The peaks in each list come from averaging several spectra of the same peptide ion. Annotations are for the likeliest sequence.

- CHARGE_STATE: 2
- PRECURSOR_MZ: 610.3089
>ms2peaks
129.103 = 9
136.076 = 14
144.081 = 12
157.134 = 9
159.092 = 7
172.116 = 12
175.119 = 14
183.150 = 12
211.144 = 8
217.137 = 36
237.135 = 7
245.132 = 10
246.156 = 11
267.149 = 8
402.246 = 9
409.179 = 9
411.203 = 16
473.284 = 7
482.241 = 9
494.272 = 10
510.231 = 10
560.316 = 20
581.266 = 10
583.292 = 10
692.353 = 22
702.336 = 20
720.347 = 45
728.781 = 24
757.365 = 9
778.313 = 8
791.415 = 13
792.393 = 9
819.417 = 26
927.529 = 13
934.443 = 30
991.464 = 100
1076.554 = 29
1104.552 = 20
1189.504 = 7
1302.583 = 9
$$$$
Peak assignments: [(159.092, "immonium W"), (211.144, "y2-H2O"), (237.135, "internal HV"), (409.179, "internal HVDG"), (411.203, "b3"), (482.241, "b4"), (583.292, "b5"), (692.353, "a6"), (702.336, "b6-H2O"), (720.347, "b6"), (791.415, "a7"), (819.417, "b7"), (934.443, "b8"), (991.464, "b9"), (1076.554, "a10"), (1104.552, "b10")]
Top hit: Q(-17.03)WLATHVDGLP
Estimated probability: 0.99
Competing matches: none found
PTMs: cyclisation to pyroglutamate on Q1; Elemental formula: C57H82N14O16; Calculated monoisotopic mass: 1218.6033 Da; Cleavages seen: 8 of 10; Organism: Escherichia coli; Residues whose order the peaks leave open: Q1-L3

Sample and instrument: Source species: Escherichia coli. Peptides were fragmented with HCD.